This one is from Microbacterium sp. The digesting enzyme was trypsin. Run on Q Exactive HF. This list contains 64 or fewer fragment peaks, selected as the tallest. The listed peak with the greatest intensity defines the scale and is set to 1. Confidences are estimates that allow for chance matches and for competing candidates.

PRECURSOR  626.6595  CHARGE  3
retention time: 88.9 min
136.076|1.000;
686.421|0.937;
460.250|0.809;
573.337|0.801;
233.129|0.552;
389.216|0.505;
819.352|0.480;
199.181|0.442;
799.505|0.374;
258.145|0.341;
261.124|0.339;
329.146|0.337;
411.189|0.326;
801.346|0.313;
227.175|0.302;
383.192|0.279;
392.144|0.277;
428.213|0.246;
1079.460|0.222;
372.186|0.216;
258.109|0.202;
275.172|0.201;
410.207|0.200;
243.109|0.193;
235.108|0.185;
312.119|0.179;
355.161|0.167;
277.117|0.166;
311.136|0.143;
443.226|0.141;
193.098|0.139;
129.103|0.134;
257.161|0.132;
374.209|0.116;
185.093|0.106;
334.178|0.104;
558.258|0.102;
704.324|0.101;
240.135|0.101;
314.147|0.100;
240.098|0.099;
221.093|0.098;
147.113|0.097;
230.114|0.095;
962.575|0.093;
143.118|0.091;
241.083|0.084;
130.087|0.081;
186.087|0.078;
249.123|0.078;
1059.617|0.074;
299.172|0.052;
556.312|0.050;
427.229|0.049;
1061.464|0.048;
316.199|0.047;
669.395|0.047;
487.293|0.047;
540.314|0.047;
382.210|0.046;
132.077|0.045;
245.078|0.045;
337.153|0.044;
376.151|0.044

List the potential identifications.
QEAVFEDPYILIANQK
How sure: secure, 99%

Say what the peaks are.
y1-H2O 129.103, y1-NH3 130.087, immonium Y 136.076, y1 147.113, AN internal 186.087, IL-CO internal 199.181, IL internal 227.175, a2 230.114, PY-CO internal 233.129, b2-H2O 240.098, b2-NH3 241.083, NQ internal 243.109, ED internal 245.078, FE-CO internal 249.123, y2-H2O 257.161, b2 258.109, y2-NH3 258.145, PY internal 261.124, y2 275.172, FE internal 277.117, IAN internal 299.172, b3-H2O 311.136, b3-NH3 312.119, ANQ internal 314.147, b3 329.146, y3-NH3 372.186, PYI internal 374.209, DPY internal 376.151, y3 389.216, FED internal 392.144, b4-H2O 410.207, b4-NH3 411.189, IANQ internal 427.229, b4 428.213, y4-NH3 443.226, y4 460.250, PYIL internal 487.293, y5-NH3 556.312, b5-NH3 558.258, y5 573.337, y6-NH3 669.395, y6 686.421, b6 704.324, y7 799.505, b7-H2O 801.346, b7 819.352, y8 962.575, y9 1059.617, b9-H2O 1061.464, b9 1079.460

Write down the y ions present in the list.
y1, y2, y3, y4, y5, y6, y7, y8 and y9.

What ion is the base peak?
m/z 136.076 = immonium Y; the immonium ion of tyrosine.

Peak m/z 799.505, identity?
The ion at m/z 799.505 is y7, corresponding to the last 7 residues (ILIANQK), charge 1+.

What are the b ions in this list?
b2, b3, b4, b6, b7 and b9.